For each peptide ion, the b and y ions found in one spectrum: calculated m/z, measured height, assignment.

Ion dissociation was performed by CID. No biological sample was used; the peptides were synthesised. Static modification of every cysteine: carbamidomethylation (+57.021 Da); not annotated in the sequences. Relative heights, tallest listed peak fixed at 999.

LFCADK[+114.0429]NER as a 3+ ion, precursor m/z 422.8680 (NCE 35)
175.119 → 30 y1
261.160 → 110 b2
304.162 → 40 y2
330.675 → 130 y4^2
388.188 → 60 y5^2
418.204 → 30 y3
492.228 → 20 b4
503.722 → 999 y7^2
546.743 → 20 b8^2
577.256 → 410 y8^2
607.254 → 30 b5
660.342 → 10 y4
775.369 → 20 y5

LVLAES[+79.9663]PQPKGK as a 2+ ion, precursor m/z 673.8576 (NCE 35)
204.134 → 70 y2
213.160 → 140 b2
326.244 → 150 b3
327.700 → 30 y6^2
332.229 → 30 y3
397.281 → 120 b4
411.199 → 150 y7^2
429.282 → 539 y4
475.721 → 20 y8^2
511.239 → 110 y9^2
526.324 → 90 b5
557.341 → 60 y5
567.781 → 999 y10^2
572.294 → 70 b10^2
600.805 → 30 b11^2
617.316 → 180 y11^2
654.393 → 509 y6
693.322 → 30 b6
821.392 → 270 y7
918.433 → 200 b8
950.434 → 100 y8
1015.486 → 20 b9
1021.471 → 260 y9
1134.555 → 150 y10
1143.581 → 100 b10
1200.602 → 50 b11

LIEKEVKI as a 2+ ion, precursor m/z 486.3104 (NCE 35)
227.175 → 980 b2
242.660 → 999 b4^2
260.197 → 222 y2
307.181 → 19 b5^2
356.218 → 518 b3
359.265 → 92 y3
373.226 → 592 y6^2
420.763 → 962 b7^2
429.768 → 796 y7^2
613.356 → 74 b5
616.403 → 74 y5
712.424 → 351 b6
745.445 → 111 y6
840.519 → 296 b7
858.529 → 74 y7

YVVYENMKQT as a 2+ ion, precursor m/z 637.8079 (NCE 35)
248.124 → 150 y2
263.139 → 869 b2
362.207 → 370 b3
375.676 → 10 y6^2
376.219 → 250 y3
457.208 → 20 y7^2
506.742 → 190 y8^2
507.260 → 180 y4
514.250 → 30 b8^2
525.271 → 140 b4
556.276 → 30 y9^2
578.279 → 619 b9^2
621.302 → 350 y5
654.313 → 120 b5
750.345 → 340 y6
768.356 → 70 b6
899.397 → 280 b7
913.408 → 929 y7
1012.477 → 999 y8
1027.492 → 659 b8
1111.545 → 20 y9
1155.550 → 200 b9

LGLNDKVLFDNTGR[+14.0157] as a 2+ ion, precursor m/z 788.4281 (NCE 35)
246.156 → 10 y2
284.197 → 10 b3
347.204 → 10 y3
398.240 → 50 b4
427.261 → 10 b8^2
461.247 → 310 y4
468.251 → 30 y8^2
513.267 → 140 b5
532.298 → 60 y9^2
558.308 → 10 b10^2
576.274 → 210 y5
589.812 → 20 y10^2
641.362 → 130 b6
646.833 → 120 y11^2
665.854 → 10 b12^2
694.364 → 20 b13^2
703.375 → 120 y12^2
723.342 → 549 y6
731.886 → 250 y13^2
740.430 → 360 b7
836.426 → 999 y7
853.514 → 180 b8
935.495 → 579 y8
1000.583 → 110 b9
1063.589 → 280 y9
1115.609 → 210 b10
1178.616 → 100 y10
1229.652 → 10 b11
1292.659 → 30 y11
1387.722 → 10 b13

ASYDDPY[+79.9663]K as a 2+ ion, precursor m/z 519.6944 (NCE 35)
159.076 → 70 b2
322.140 → 20 b3
390.142 → 20 y2
437.167 → 170 b4
440.660 → 999 y6^2
484.176 → 180 y7^2
487.195 → 430 y3
552.194 → 190 b5
602.222 → 360 y4
717.249 → 539 y5
880.312 → 599 y6
892.276 → 10 b7
967.344 → 60 y7

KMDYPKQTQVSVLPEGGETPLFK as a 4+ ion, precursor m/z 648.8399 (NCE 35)
294.181 → 10 y2
424.729 → 50 y8^2
504.318 → 50 y4
506.938 → 60 b13^3
538.233 → 679 b4
539.289 → 40 b14^3
582.303 → 50 b15^3
594.319 → 20 y11^2
601.310 → 40 b16^3
605.366 → 70 y5
610.311 → 20 b10^2
620.317 → 70 b17^3
635.286 → 10 b5
663.331 → 20 b18^3
697.014 → 80 b19^3
703.361 → 260 b12^2
734.408 → 40 y6
759.903 → 999 b13^2
767.059 → 20 b21^3
791.430 → 70 y7
816.082 → 50 b22^3
848.451 → 110 y8
851.457 → 20 y16^2
872.951 → 200 b15^2
901.461 → 50 b16^2
929.972 → 40 b17^2
977.494 → 20 y9
994.493 → 20 b18^2
1045.017 → 10 b19^2
1074.547 → 60 y10

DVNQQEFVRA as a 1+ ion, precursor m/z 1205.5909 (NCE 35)
492.293 → 40 y4
714.305 → 30 b6
749.394 → 30 y6
861.374 → 30 b7
877.453 → 20 y7
960.442 → 30 b8
991.496 → 50 y8
1090.564 → 999 y9
1116.543 → 230 b9

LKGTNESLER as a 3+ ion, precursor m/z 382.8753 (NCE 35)
175.119 → 147 y1
209.126 → 103 y3^2
242.186 → 147 b2
252.642 → 264 y4^2
257.653 → 59 b5^2
299.208 → 73 b3
304.162 → 881 y2
317.164 → 44 y5^2
322.174 → 823 b6^2
365.690 → 720 b7^2
374.185 → 147 y6^2
400.255 → 191 b4
417.246 → 999 y3
422.232 → 103 b8^2
424.709 → 15 y7^2
453.220 → 176 y8^2
486.753 → 220 b9^2
504.278 → 925 y4
514.298 → 88 b5
517.267 → 176 y9^2
633.320 → 59 y5
643.341 → 147 b6
730.373 → 44 b7

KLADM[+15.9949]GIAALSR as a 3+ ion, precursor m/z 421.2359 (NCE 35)
175.119 → 20 y1
214.629 → 10 b4^2
223.640 → 50 y4^2
259.158 → 200 y5^2
262.151 → 130 y2
313.223 → 10 b3
315.700 → 20 y6^2
316.657 → 10 b6^2
373.199 → 500 b7^2
375.235 → 270 y3
408.718 → 320 b8^2
428.250 → 10 b4
444.236 → 290 b9^2
446.272 → 300 y4
500.778 → 140 b10^2
517.309 → 999 y5
544.294 → 70 b11^2
567.303 → 20 y11^2
575.286 → 20 b5
632.307 → 120 b6
745.391 → 150 b7
816.428 → 50 b8
887.466 → 10 b9

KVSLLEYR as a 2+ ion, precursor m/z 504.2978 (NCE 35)
175.119 → 30 y1
228.171 → 60 b2
315.203 → 10 b3
338.182 → 480 y2
428.287 → 30 b4
440.250 → 10 y7^2
467.225 → 110 y3
541.371 → 40 b5
580.309 → 170 y4
670.413 → 270 b6
693.393 → 90 y5
780.425 → 999 y6
833.477 → 30 b7
879.493 → 549 y7